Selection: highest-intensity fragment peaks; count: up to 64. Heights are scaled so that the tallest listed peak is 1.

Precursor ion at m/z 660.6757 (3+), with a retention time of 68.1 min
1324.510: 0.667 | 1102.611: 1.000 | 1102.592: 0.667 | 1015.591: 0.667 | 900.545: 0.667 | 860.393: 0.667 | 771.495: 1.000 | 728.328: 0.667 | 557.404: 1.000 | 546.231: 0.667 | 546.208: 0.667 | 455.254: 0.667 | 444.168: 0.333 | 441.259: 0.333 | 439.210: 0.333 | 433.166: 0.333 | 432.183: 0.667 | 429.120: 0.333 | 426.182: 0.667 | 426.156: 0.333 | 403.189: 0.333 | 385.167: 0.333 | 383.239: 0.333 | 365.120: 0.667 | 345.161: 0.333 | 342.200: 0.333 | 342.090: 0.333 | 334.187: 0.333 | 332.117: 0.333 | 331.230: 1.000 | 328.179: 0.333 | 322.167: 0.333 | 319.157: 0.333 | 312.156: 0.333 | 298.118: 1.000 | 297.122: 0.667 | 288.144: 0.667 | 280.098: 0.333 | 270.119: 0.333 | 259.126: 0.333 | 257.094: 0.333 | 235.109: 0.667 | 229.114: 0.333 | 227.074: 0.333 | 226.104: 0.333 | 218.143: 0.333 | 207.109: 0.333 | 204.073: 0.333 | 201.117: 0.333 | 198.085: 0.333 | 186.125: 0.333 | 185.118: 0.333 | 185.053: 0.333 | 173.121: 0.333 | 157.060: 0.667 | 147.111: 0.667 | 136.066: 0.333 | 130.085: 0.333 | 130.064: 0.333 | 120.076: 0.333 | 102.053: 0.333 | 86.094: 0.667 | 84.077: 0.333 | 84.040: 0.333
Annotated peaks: y1 +K 147.111, y3 +LA 331.230, y5 +LI 557.404, y7 +DV 771.495, y8 +E 900.545, y10 +SD 1102.592, b11 1324.510, y1-NH3 130.085, b2-H2O 298.118, b3-H2O 426.182, b7-H2O 860.393, a1 102.053, immonium L/I 86.094
Interpretation: EWQSFSLSDEDVLILAK [fairly confident]
Modified residues: none
Molecular formula: C90H138N20O30
Bonds covered: 7 of 16
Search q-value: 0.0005
Precursor neutral mass: 1979.005 Da

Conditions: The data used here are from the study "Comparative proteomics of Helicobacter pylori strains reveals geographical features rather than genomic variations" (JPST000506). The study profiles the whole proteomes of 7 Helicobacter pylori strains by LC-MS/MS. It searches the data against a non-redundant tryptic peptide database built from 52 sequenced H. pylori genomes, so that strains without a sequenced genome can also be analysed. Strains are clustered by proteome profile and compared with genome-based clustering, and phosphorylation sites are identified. The sample: organism: Helicobacter pylori. Digestion was done with trypsin.